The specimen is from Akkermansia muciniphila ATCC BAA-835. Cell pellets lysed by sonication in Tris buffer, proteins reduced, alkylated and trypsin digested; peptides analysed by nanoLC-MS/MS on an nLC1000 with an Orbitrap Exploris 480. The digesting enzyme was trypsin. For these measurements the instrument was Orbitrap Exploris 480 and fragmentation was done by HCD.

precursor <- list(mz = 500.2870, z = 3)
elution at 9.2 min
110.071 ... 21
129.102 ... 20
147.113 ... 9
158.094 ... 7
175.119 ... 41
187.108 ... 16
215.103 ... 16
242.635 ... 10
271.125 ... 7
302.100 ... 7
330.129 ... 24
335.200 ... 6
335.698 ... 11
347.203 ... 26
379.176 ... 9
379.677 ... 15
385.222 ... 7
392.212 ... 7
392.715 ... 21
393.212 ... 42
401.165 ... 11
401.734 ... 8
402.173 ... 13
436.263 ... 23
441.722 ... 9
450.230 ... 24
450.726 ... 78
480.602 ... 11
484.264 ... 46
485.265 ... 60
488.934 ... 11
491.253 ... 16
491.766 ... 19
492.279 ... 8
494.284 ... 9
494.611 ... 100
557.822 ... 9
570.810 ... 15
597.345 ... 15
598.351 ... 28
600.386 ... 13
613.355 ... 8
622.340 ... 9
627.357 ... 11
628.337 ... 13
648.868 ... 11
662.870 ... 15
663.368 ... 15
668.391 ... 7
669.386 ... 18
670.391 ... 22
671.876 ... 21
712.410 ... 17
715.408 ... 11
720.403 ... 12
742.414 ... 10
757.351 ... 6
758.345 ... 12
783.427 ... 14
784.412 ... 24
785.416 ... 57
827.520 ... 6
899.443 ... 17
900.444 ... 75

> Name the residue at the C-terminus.
R, that is, arginine.

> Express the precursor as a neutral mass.
Take the m/z, subtract 1.00728, multiply what remains by 3, and you get 1497.839 Da.

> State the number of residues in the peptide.
It has 12 residues.

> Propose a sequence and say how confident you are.
RVEKDRDLQIAR [high]

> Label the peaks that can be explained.
158.09	y1-17
175.12	y1
385.22	b3
436.26	y7^2
441.72	b7-17^2
450.23	b7^2
485.27	y8-17^2
494.28	precursor-18^3
494.61	precursor-17^3
557.82	y9^2
570.81	b9^2
600.39	y5
622.34	y10^2
627.36	b10^2
628.34	b5
662.87	b11^2
663.37	y11-17^2
671.88	y11^2
715.41	y6
Probably mixed in: VDDALHATR (2+), giving b2 215.10, b3 330.13, y3 347.20, b4 401.17, y4 484.26, y5 597.35